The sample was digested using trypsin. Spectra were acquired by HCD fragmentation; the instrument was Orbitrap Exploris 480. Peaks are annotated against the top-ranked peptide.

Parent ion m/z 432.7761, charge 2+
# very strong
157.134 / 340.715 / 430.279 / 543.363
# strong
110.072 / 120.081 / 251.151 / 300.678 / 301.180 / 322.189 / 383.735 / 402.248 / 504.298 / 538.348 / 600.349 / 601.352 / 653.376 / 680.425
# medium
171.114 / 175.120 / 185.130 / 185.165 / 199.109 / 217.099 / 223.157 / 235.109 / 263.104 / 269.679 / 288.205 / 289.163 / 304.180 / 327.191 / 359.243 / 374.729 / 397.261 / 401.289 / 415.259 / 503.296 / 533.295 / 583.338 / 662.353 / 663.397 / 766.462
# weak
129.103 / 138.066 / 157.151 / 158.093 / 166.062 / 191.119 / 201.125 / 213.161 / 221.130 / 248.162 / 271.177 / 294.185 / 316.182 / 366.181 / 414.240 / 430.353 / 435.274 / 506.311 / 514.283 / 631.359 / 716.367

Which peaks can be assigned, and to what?
immonium H 110.072
a2 157.134
y1-NH3 158.093
y1 175.120
b2 185.130
IH-CO internal 223.157
IH internal 251.151
y2-NH3 271.177
y2 288.205
b3-H2O 304.180
b3 322.189
y6^2+ 340.715
y3 359.243
y7^2+ 397.261
y4 430.279
b4 435.274
b5 506.311
y5 543.363
y6-NH3 663.397
y6 680.425

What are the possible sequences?
AIHLAALR
Confidence: near certain, 99%
Next best: none close
Likely interfering peptide: FDPTLGGR/2 at m/z 431.73, with b2 263.104, y3 289.163, y4 402.248, y5 503.296, y6 600.349